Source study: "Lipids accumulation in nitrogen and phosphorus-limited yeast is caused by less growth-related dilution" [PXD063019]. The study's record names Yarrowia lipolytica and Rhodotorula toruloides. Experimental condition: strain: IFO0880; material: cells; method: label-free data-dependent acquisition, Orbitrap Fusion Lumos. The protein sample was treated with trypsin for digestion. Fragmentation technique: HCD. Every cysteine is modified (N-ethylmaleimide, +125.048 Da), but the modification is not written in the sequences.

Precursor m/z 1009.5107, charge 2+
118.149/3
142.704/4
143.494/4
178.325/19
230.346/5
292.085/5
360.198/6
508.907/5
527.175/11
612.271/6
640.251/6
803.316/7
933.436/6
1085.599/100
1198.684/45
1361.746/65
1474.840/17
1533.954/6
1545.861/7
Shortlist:
1) GEGDNAIYLPTTVLVDANR (0.90)
Modifications: none | Molecular formula: C87H140N24O31 | Calculated monoisotopic mass: 2017.0116 Da | Cleavages seen: 6 of 18 | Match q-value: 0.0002 | Source protein: Uncharacterized protein (FGENESH: predicted gene_10.178, A0A0K3CM09) | Position in protein: 144-162 | Species: Rhodotorula toruloides
Ion assignments: {"y(3)": 360.198, "b(6)-NH3": 527.175, "b(9)": 933.436, "y(10)": 1085.599, "y(11)": 1198.684, "y(12)": 1361.746, "y(13)": 1474.840, "y(14)": 1545.861}